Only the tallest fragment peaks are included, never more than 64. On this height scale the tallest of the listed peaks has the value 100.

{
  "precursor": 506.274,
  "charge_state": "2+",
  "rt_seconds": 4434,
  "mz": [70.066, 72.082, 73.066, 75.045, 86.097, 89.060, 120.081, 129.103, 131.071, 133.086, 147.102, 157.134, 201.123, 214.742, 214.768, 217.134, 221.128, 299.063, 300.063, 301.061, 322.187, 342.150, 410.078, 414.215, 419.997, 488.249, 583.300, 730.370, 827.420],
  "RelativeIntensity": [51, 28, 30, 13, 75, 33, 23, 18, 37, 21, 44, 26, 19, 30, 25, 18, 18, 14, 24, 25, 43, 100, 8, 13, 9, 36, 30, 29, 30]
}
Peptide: IAPFNFFR (98%)
Modifications: none; Share of listed intensity explained: 37%; Bond coverage: 4 of 7; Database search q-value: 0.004; Taxon: Plasmodium falciparum; Precursor neutral mass: 1010.533 Da
What each peak is: 322.187 = y2 +FR, 583.300 = y4 +NF, 730.370 = y5 +F, 827.420 = y6 +P, 414.215 = y6^2, 157.134 = a2, 70.066 = immonium P, 86.097 = immonium L/I, 120.081 = immonium F

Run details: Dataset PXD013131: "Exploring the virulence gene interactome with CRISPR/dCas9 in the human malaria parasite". Organism: Plasmodium falciparum 3D7. Sample details: strain: 3D7. Proteolysis was carried out with trypsin. MS2 spectra: HCD, acquired on Q Exactive HF-X.